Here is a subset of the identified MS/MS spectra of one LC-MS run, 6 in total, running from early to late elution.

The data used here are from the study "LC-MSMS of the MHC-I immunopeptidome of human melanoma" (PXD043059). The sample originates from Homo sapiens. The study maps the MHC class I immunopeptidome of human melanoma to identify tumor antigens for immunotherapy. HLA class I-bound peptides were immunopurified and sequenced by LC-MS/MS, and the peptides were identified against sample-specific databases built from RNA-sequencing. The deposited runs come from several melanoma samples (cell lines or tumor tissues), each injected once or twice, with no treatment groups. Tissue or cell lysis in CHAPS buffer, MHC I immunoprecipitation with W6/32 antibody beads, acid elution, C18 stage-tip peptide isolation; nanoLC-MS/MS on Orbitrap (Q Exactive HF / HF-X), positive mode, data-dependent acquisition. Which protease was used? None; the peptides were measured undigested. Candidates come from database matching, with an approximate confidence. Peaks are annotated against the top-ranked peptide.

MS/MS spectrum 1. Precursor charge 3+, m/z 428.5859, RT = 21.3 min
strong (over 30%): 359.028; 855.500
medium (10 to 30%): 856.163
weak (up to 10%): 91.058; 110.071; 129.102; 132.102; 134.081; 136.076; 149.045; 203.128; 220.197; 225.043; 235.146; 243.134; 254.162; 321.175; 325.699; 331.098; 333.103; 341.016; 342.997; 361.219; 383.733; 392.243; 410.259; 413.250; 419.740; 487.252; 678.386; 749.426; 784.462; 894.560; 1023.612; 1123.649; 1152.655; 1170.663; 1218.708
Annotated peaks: [(132.102, "y1 +L"), (254.162, "b2 +RP"), (410.259, "b3 +R"), (383.733, "b6++ +KEV"), (894.560, "b7 +K"), (1023.612, "b8 +E"), (1152.655, "b9 +E"), (243.134, "y2-H2O")]
Match: RPRKEVKEEL
Confidence: 90%
Next best: none
Mods: none | Residues the ladder does not order: R1-P2, K4-V6

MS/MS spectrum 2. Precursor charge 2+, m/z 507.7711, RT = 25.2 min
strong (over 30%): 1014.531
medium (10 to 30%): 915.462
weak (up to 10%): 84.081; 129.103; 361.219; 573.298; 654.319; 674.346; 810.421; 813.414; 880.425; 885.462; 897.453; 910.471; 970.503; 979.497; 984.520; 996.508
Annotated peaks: [(361.219, "y3 +RVS"), (573.298, "y5 +PD"), (674.346, "y6 +T"), (654.319, "b6"), (810.421, "b7 +R"), (813.414, "y7-NH3"), (910.471, "y8-NH3"), (1014.531, "precursor")]
Match: SPRTPDRVS
Confidence: 90%
Next best: none
Mods: none | Residues the ladder does not order: S1-R3, P5-D6, V8-S9

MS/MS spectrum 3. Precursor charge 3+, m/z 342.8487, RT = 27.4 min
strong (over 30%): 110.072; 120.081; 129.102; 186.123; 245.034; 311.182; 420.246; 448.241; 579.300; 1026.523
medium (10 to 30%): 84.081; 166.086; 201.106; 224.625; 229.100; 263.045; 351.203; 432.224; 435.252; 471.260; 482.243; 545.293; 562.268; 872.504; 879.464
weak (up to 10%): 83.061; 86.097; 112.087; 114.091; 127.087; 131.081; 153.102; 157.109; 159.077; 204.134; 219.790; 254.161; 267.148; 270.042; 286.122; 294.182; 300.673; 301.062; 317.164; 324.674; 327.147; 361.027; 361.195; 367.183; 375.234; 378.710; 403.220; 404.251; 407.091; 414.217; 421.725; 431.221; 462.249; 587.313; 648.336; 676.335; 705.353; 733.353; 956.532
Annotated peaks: [(166.086, "y1 +F"), (294.182, "y2 +K"), (351.203, "y3 +G"), (482.243, "y4 +M"), (579.300, "y5 +P"), (254.161, "b2 +RP"), (311.182, "b3 +G"), (448.241, "b4 +H"), (224.625, "b4++"), (545.293, "b5 +P"), (676.335, "b6 +M"), (733.353, "b7 +G"), (367.183, "b7++"), (562.268, "y5-NH3"), (420.246, "a4"), (648.336, "a6"), (1026.523, "precursor"), (186.123, "int GK"), (201.106, "int PM-CO"), (229.100, "int PM"), (286.122, "int PMG"), (317.164, "int MGK"), (414.217, "int PMGK"), (84.081, "immonium K-NH3"), (110.072, "immonium H"), (112.087, "immonium R-NH3"), (120.081, "immonium F")]
Match: RPGHPMGKF
Confidence: 99%
Next best: none
Mods: none | Residues the ladder does not order: R1-P2

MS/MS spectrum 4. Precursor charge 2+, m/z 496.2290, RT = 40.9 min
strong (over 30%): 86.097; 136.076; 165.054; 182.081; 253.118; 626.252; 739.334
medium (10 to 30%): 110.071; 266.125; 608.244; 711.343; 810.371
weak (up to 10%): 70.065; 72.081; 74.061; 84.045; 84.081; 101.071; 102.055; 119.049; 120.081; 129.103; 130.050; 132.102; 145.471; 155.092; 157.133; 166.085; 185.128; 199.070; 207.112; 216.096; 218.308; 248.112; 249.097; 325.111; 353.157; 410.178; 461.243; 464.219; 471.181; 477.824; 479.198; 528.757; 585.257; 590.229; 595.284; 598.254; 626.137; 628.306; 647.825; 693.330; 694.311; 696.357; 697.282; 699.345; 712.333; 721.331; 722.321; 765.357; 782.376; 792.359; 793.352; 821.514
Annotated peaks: [(182.081, "y1 +Y"), (253.118, "y2 +A"), (266.125, "b2 +HQ"), (353.157, "b3 +S"), (410.178, "b4 +G"), (626.252, "b6 +SE"), (739.334, "b7 +L"), (810.371, "b8 +A"), (248.112, "b2-H2O"), (249.097, "b2-NH3"), (479.198, "b5-H2O"), (608.244, "b6-H2O"), (721.331, "b7-H2O"), (792.359, "b8-H2O"), (793.352, "b8-NH3"), (598.254, "a6"), (711.343, "a7"), (782.376, "a8"), (157.133, "int LA-CO"), (185.128, "int LA"), (216.096, "int QS"), (84.045, "immonium E-H2O"), (86.097, "immonium L/I"), (101.071, "immonium Q"), (102.055, "immonium E"), (110.071, "immonium H"), (136.076, "immonium Y")]
Match: HQSGSELAY
Confidence: 99%
Next best: none
Mods: none | Residues the ladder does not order: H1-Q2, S5-E6

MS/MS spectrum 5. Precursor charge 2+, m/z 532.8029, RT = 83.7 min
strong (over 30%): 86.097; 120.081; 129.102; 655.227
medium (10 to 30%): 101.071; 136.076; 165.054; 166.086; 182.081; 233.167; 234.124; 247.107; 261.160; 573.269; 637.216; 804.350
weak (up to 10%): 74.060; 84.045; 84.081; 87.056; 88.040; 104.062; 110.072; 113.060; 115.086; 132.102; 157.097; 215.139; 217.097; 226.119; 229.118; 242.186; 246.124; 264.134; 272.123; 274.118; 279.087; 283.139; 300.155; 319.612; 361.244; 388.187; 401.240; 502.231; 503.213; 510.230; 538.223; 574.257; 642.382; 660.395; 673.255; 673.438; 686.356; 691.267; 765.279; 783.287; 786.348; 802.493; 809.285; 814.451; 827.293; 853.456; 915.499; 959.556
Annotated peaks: [(132.102, "y1 +L"), (361.244, "y3 +KT"), (660.395, "y6 +DAL"), (215.139, "y2-H2O"), (642.382, "y6-H2O"), (274.118, "b2-H2O"), (388.187, "b3-NH3"), (502.231, "b4-H2O"), (503.213, "b4-NH3"), (573.269, "b5-H2O"), (574.257, "b5-NH3"), (686.356, "b6-H2O"), (814.451, "b7-H2O"), (915.499, "b8-H2O"), (101.071, "a1"), (264.134, "a2"), (300.155, "int LDA"), (74.060, "immonium T"), (84.045, "immonium Q-NH3"), (84.081, "immonium K-NH3"), (86.097, "immonium L/I"), (88.040, "immonium D"), (136.076, "immonium Y")]
Match: QYLDALKTL
Confidence: 90%
Next best: none
Mods: none | Residues the ladder does not order: Q1-L3, D4-L6, K7-T8

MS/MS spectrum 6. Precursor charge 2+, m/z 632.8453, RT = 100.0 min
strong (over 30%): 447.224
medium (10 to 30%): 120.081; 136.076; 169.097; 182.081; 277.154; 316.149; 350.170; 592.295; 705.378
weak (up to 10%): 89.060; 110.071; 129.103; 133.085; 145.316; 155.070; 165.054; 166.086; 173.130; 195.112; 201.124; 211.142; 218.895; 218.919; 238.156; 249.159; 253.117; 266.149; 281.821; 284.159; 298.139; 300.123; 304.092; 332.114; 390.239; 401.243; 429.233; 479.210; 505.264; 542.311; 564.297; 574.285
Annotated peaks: [(182.081, "y1 +Y"), (253.117, "y2 +A"), (350.170, "y3 +P"), (447.224, "y4 +P"), (201.124, "b2 +LS"), (316.149, "b3 +D"), (429.233, "b4 +I"), (592.295, "b5 +Y"), (705.378, "b6 +I"), (298.139, "b3-H2O"), (574.285, "b5-H2O"), (173.130, "a2"), (564.297, "a5"), (169.097, "int PA"), (195.112, "int PP"), (211.142, "int IP"), (249.159, "int IY-CO"), (266.149, "int PPA"), (277.154, "int IY"), (390.239, "int IYI"), (479.210, "int SDIY"), (505.264, "int DIYI"), (136.076, "immonium Y")]
Match: LSDIYIIPPAY
Confidence: 99%
Next best: none
Mods: none | Residues the ladder does not order: L1-S2